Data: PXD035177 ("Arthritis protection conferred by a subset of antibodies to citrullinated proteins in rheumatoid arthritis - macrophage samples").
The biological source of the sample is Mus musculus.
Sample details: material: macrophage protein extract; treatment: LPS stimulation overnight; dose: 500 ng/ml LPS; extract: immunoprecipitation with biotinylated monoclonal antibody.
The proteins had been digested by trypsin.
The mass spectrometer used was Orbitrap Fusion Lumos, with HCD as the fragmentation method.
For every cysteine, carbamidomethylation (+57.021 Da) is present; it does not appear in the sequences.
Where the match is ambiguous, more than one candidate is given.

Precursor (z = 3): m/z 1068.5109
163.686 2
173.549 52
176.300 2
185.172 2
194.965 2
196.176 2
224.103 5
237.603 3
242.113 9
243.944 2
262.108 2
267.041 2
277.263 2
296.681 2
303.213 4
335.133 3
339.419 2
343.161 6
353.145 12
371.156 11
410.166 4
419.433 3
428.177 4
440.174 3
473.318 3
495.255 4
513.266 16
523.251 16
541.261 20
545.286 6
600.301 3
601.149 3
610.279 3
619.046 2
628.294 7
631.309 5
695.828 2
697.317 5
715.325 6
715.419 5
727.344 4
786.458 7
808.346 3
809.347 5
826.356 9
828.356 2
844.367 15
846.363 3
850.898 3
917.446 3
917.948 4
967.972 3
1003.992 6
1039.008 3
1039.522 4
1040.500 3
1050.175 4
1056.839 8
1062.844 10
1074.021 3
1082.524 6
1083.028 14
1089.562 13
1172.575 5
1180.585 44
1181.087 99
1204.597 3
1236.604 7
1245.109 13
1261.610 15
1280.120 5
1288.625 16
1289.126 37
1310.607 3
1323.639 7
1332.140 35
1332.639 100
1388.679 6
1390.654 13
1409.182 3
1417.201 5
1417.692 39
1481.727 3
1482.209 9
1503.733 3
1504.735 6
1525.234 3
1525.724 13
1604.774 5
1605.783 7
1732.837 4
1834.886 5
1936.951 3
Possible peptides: {"GPSEGISSEPVSAATTQTLEGDSSEAGGQGIRK": "99%"}
Mods: none
Theoretical neutral mass: 3202.5226 Da
Mass error: -3.7 ppm
Share of listed intensity explained: 74%
Protein's organism: Mus musculus
Ion assignments:
y27++ isotope: 1332.64
y24++ isotope: 1181.09
y24++: 1180.59
y26++ isotope: 1289.13
y27++: 1332.14
b6: 541.26
y26++: 1288.63
a6: 513.27
b6-H2O: 523.25
y13: 1261.61
b9: 844.37
y22++ isotope: 1083.03
y25++: 1245.11
y14: 1390.65
y11: 1089.56
b4-H2O: 353.15
b4: 371.16
prec-NH3+++: 1062.84
b3: 242.11
b9-H2O: 826.36
y16 isotope: 1605.78
b7: 628.29
y8: 786.46
y25-NH3++: 1236.60
y22++: 1082.52
y11++: 545.29
a4: 343.16
b8: 715.33
y28++: 1388.68
y7: 715.42
b3-H2O: 224.10
y16: 1604.77
y29++: 1417.20
y13++: 631.31
b8-H2O: 697.32
y26-NH3++: 1280.12
y18++ isotope: 917.95
b5-H2O: 410.17
b5: 428.18
y17: 1732.84
y2: 303.21
y18++: 917.45
y31++: 1525.23
y22-NH3++: 1074.02
b7-H2O: 610.28
y15: 1503.73
y19++: 967.97
y30++: 1481.73
a7: 600.30
y4: 473.32
y12: 1204.60
y21++: 1039.01
y14++: 695.83